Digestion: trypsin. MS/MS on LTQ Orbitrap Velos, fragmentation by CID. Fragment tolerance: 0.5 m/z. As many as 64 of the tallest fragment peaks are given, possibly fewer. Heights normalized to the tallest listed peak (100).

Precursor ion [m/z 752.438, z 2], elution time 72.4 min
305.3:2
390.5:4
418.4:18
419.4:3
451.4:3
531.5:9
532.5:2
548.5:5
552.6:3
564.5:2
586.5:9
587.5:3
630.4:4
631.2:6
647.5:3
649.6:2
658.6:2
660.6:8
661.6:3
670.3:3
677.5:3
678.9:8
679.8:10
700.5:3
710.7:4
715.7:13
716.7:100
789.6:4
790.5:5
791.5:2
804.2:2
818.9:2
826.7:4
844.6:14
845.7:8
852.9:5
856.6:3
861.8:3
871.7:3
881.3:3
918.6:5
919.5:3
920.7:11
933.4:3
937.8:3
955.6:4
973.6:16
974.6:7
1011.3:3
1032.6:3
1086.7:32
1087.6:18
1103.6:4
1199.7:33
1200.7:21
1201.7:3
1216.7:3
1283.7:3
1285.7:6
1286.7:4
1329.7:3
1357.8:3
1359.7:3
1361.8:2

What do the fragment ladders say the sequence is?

The neutral mass of the precursor (m/z 752.438, 2+) is 1502.861 Da.

We read the y series from the C-terminus, starting from water plus a proton (19.018):
y 586.5: +567.5 = residues not identified by this step
y 844.6: +258.1 = a mass that would fit E + E
y 973.6: +129.0 = E
y 1086.7: +113.1 = L/I
Gap between the last y ion and the whole peptide (MH+): 417.2 = L/I with the terminal +304.21

The b series is read from the N-terminus and starts from a proton (1.007):
b1 418.4: +417.4 = L/I with the terminal +304.21
b2 531.5: +113.1 = L/I
b3 660.6: +129.1 = E
b4 789.6: +129.0 = E
b5 918.6: +129.0 = E
b6 1032.6: +114.0 = N
b7 1103.6: +71.0 = A
b8 1216.7: +113.1 = L/I
b9 1329.7: +113.0 = L/I
MH+ minus water minus the last b ion: 156.2 = R

Calculated mass 1502.861 Da; matched peptide (itraq8)-LLEEENALLR. Note that the steps do not separate L from I.

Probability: 99%
Identified fragments:
a1 390.5
b1 418.4
b1 iso1 419.4
b2 531.5
b2 iso1 532.5
y5 586.5
y5 iso1 587.5
b3 660.6
b3 iso1 661.6
b4 789.6
y7 844.6
y7 iso1 845.7
b5 918.6
b5 iso1 919.5
y8-H2O 955.6
y8 973.6
y8 iso1 974.6
b6 1032.6
y9 1086.7
y9 iso1 1087.6
b7 1103.6
b8-NH3 1199.7
b8-NH3 iso1 1200.7
b8 1216.7
b9 1329.7